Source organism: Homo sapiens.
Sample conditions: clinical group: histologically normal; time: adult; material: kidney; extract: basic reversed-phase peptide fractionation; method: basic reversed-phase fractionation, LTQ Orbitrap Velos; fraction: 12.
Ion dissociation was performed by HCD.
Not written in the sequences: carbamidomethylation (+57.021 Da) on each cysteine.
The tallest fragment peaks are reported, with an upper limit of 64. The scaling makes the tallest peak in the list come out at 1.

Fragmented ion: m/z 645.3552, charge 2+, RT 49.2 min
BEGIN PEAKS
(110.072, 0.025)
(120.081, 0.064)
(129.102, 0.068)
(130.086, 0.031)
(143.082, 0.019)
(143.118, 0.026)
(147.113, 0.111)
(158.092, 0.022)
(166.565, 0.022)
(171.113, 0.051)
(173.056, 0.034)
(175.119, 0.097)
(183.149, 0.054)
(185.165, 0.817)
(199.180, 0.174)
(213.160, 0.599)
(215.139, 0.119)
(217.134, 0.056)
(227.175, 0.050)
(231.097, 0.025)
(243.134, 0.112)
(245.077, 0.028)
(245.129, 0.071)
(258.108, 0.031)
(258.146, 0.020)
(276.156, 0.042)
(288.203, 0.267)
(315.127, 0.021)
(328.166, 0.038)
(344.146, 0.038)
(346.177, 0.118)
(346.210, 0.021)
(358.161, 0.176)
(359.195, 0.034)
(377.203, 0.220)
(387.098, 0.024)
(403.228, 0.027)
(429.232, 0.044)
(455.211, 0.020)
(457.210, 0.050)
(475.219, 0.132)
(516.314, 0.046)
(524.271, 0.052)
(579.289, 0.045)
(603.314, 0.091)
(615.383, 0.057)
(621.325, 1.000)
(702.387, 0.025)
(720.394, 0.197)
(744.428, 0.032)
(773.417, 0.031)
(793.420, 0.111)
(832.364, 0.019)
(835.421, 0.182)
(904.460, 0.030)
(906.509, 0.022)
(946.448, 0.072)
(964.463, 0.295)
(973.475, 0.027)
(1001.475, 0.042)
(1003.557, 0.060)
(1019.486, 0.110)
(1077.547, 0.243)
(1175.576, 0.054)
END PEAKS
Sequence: VLIEDVPFTEK
Estimated confidence: firm, 99%
Modified residues: none
Elemental formula: C60H96N12O19
Precursor error: +3.4 ppm
Share of listed intensity explained: 77%
Cleavages seen: 9 of 10
From protein: Ribonuclease kappa (RNASEK, Q6P5S7)
Protein's organism: Homo sapiens
Observed mass: 1288.696 Da
Residues the ladder does not order: V1-L2
Ion assignments: 120.08 -> imm(F) | 129.10 -> y1-H2O | 130.09 -> y1-NH3 | 147.11 -> y1 | 185.17 -> a2 | 199.18 -> internal LI-CO | 213.16 -> b2 | 215.14 -> internal IE-CO | 217.13 -> internal PF-CO | 227.18 -> internal LI | 231.10 -> internal TE | 243.13 -> internal IE | 245.08 -> internal ED | 245.13 -> internal PF | 258.15 -> y2-H2O | 276.16 -> y2 | 328.17 -> internal PFT-H2O | 344.15 -> internal EDV | 346.18 -> internal PFT | 358.16 -> internal IED | 359.20 -> y3-H2O | 377.20 -> y3 | 475.22 -> internal PFTE | 524.27 -> y4 | 603.31 -> y5-H2O | 621.33 -> y5 | 702.39 -> y6-H2O | 720.39 -> y6 | 835.42 -> y7 | 946.45 -> y8-H2O | 964.46 -> y8 | 1077.55 -> y9